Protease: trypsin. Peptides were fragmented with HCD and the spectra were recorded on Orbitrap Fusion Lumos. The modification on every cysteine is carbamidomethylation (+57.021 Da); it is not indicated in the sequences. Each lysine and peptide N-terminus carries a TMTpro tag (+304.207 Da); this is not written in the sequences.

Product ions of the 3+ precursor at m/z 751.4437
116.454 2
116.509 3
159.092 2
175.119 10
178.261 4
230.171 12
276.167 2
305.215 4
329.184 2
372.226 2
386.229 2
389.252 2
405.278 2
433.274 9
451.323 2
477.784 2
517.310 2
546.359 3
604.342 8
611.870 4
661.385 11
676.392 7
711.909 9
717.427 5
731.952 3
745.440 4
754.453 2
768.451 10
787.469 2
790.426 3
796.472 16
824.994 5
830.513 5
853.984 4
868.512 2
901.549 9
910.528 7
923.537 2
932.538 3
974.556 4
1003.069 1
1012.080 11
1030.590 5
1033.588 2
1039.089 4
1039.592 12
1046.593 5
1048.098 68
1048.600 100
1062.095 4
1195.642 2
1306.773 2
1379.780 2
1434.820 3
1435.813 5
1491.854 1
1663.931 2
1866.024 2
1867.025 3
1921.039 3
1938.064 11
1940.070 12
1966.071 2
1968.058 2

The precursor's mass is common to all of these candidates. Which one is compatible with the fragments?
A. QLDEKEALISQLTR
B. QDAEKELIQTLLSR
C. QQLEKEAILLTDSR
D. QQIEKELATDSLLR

A, peptide QLDEKEALISQLTR. b and y ions with a match: 24 for A, 9 for B, 5 for C and 4 for D.

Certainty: secure
Fragment matches: y1 = 175.12 | y2 = 276.17 | intact tag = 305.22 | int(ISQ) = 329.18 | y3-NH3 = 372.23 | y3 = 389.25 | a1 = 405.28 | b1 = 433.27 | y4 = 517.31 | b2 = 546.36 | y5 = 604.34 | b5++ = 611.87 | b3 = 661.39 | b6++ = 676.39 | b7++ = 711.91 | y6 = 717.43 | y10++ = 731.95 | precursor-H2O+++ = 745.44 | b8++ = 768.45 | y11-H2O++ = 787.47 | b4 = 790.43 | y11++ = 796.47 | b9++ = 824.99 | y7 = 830.51 | y12++ = 853.98 | b10++ = 868.51 | y8 = 901.55 | y13++ = 910.53 | b11-H2O++ = 923.54 | b11++ = 932.54 | y9 = 1030.59